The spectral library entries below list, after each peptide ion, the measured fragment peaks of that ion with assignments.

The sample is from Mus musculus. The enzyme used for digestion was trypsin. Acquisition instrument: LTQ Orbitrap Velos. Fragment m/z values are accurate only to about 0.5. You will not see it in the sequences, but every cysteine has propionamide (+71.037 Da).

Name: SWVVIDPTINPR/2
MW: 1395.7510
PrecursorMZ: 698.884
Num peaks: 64
263.07 93
272.09 141 y(2)
274.13 118 b(2)
373.06 240 b(3)
386.17 218 y(3)
440.08 103
454.17 145 b(4)-H2O
472.22 346 b(4)
529.14 191
551.30 132
554.31 145
567.14 126
583.97 94
585.30 352 b(5)
586.32 249
589.13 124
600.19 106 y(5)
605.27 132
606.48 140
610.61 125
612.05 104
617.00 96
617.89 151
626.25 92
627.91 109
633.52 143
635.40 121
638.09 102
642.98 139
645.93 165
654.59 174
655.57 164
658.47 120
659.66 177
663.28 272
667.25 148
668.49 132
670.03 189
671.23 249
673.14 109
674.62 281
675.45 138
676.50 156
679.06 158
680.76 170
681.39 999
682.39 333
685.02 96
687.66 95
690.33 333 p-H2O²⁺
777.49 168
792.18 91
812.44 440 y(7)
813.33 211 y(7) M+1
850.17 91
862.64 93
876.50 107
892.25 91
925.51 205 y(8)
926.60 286
1011.55 210 b(9)
1024.52 149 y(9)
1025.37 95 y(9) M+1
1126.51 94
Confidence in the match: confident